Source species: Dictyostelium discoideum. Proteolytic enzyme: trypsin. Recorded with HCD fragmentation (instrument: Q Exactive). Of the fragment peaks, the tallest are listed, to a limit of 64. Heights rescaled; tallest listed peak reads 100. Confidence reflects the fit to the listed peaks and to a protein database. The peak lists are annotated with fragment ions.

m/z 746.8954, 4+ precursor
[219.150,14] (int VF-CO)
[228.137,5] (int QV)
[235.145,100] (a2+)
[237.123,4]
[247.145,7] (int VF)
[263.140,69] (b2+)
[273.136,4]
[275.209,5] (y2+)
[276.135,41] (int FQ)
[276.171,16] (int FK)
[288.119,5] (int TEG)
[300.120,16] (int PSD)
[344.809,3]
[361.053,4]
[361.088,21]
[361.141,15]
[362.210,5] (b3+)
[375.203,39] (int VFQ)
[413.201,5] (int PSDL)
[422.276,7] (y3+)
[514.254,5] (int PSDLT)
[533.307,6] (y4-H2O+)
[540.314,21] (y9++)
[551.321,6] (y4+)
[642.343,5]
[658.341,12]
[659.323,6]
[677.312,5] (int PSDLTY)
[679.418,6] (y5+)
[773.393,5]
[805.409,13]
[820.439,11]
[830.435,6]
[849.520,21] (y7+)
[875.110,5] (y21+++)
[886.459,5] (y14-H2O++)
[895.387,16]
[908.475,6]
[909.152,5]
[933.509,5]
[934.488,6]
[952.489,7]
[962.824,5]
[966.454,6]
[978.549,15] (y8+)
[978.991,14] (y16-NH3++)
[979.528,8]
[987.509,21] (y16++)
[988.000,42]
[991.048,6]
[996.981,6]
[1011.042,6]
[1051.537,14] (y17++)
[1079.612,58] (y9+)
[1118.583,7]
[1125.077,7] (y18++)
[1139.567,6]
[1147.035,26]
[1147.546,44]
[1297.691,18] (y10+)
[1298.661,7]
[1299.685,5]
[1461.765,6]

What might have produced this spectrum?
  VYVFQVFKPSDLTYW[Dioxidation]TEGLKEFKK (90%)

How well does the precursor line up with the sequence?
With a calculated m/z of 746.8916, the error comes to +5.1 ppm.

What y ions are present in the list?
y2, y3, y4, y5, y7, y8, y9, y10, y16, y17, y18 and y21.